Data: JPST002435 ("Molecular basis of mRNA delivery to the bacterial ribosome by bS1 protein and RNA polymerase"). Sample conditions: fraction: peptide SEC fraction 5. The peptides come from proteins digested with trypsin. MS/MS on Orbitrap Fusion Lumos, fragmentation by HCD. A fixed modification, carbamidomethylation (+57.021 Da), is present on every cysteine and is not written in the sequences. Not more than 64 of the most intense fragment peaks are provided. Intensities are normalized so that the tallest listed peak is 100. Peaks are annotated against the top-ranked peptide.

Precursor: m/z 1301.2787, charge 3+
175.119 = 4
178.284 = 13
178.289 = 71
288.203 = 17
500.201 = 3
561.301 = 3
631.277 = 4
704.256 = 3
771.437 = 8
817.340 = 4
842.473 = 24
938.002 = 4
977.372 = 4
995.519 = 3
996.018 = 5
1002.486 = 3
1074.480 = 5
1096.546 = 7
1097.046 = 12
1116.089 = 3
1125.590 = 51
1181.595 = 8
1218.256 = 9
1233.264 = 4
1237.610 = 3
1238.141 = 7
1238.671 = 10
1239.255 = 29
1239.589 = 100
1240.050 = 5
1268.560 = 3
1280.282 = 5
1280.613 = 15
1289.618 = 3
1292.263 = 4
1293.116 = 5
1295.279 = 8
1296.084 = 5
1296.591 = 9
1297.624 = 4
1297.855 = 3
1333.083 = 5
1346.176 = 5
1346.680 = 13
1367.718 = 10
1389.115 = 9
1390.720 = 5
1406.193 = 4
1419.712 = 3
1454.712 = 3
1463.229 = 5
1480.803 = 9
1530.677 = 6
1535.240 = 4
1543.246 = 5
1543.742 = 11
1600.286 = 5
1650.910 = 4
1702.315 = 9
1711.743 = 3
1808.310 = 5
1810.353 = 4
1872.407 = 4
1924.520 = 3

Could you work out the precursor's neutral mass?
3900.814 Da, i.e. (m/z − 1.00728) × 3.

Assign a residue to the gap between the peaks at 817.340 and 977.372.
The spacing comes out at 160.032. That corresponds to cysteine (C) with carbamidomethylation, residue mass 160.031.

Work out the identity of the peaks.
175.119 y1; 288.203 y2; 561.301 y5; 771.437 y7; 842.473 y8; 1125.590 y11; 1238.671 y12; 1367.718 y13; 1480.803 y14; 1650.910 y16; 938.002 y18^2+; 995.519 y19^2+; 1096.546 y21^2+; 1181.595 y23^2+; 1238.141 y24^2+; 1346.176 y26^2+; 1419.712 y27^2+; 1463.229 y28^2+; 1543.246 y29^2+; 1239.255 y35^3+; 500.201 b5; 704.256 b7; 817.340 b8; 977.372 b9; 1389.115 b26^2+; 1530.677 b29^2+; 1454.712 y28-17^2+; 1295.279 precursor-18^3+; 631.277 internal PSEGM[Oxidation]L; 996.018 y19^2+ 13C; 1097.046 y21^2+ 13C; 1239.589 y35^3+ 13C; 1346.680 y26^2+ 13C; 1543.742 y29^2+ 13C

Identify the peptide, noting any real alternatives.
GEPSEGM[Oxidation]LCSFSELGISDDHSGIIELPADAPIGTDIR
How sure: 0.99